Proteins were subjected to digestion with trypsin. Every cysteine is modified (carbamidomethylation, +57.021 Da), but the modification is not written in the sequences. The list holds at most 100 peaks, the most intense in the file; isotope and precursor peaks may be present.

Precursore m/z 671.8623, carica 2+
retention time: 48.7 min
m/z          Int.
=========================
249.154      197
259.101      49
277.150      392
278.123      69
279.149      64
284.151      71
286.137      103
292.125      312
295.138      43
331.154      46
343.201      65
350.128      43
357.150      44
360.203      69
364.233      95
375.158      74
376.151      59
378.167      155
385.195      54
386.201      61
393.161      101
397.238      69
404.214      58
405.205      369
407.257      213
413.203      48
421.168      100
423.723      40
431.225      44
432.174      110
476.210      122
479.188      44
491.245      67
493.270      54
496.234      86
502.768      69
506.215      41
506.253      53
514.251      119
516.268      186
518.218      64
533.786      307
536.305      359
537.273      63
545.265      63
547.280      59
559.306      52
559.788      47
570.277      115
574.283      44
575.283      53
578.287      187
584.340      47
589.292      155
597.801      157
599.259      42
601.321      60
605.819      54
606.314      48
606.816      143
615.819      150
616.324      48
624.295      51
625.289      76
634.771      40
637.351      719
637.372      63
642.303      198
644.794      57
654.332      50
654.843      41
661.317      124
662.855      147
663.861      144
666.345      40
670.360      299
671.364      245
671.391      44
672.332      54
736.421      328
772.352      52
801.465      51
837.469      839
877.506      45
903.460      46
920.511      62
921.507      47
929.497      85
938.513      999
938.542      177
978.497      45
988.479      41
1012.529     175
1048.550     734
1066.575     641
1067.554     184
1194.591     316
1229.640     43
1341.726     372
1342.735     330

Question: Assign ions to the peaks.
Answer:
938.513: y8
837.469: y7
1048.550: y9-H2O
637.351: y5
1066.575: y9
277.150: b2
405.205: b3
536.305: y4
736.421: y6
292.125: internal YQ
533.786: y9(2+)
407.257: y3
249.154: a2
589.292: b5-H2O
662.855: prec-H2O(2+)
606.816: y10-NH3(2+)
360.203: y6-NH3(2+)
491.245: internal TEFI
920.511: y8-H2O
506.253: b4
921.507: y8-H2O 13C
1229.640: y10

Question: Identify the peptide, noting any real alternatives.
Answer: IYQTTVTEFIK
Reliability: high, 99%
Alternative assignments: -

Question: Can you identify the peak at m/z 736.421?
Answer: The peak at m/z 736.421 is y6: the last 6 residues (VTEFIK), charge 1+.